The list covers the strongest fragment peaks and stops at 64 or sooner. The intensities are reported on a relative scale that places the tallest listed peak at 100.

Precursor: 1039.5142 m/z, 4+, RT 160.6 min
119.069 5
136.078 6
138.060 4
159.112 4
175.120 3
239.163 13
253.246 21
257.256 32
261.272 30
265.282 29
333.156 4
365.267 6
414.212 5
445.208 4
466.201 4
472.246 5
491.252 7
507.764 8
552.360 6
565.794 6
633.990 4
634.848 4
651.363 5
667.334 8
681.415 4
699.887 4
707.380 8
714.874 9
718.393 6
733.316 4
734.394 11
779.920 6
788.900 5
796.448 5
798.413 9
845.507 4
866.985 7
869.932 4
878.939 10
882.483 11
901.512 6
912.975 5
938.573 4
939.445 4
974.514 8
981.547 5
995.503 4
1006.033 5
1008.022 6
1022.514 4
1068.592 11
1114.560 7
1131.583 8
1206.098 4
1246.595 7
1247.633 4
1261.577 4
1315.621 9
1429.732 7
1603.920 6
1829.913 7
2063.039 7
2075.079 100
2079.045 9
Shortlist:
- (tmtpro)-SNLDPSNVDSLFYAAQSSQVLSGC(cam)EISVSNETK(tmtpro), probability 0.60
Precursor neutral mass: 4154.028 Da
Interpreted peaks: 136.078 Y immonium, 552.360 y2, 681.415 y3, 734.394 b4, 882.483 y5, 981.547 y6, 1068.592 y7, 1114.560 b8-NH3, 1131.583 b8, 1246.595 b9, 1315.621 b10-H2O, 1429.732 b11-NH3

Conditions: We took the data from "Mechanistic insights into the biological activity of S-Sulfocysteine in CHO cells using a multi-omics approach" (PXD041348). Source species: Cricetulus griseus. Conditions of this sample: run type: fraction series; strain: CHO-K1 GS; material: cells; extract: tryptic peptides, high pH reversed-phase fraction; fraction: fraction 3. Proteolysis: trypsin. The experiment used timsTOF Pro as its mass spectrometer.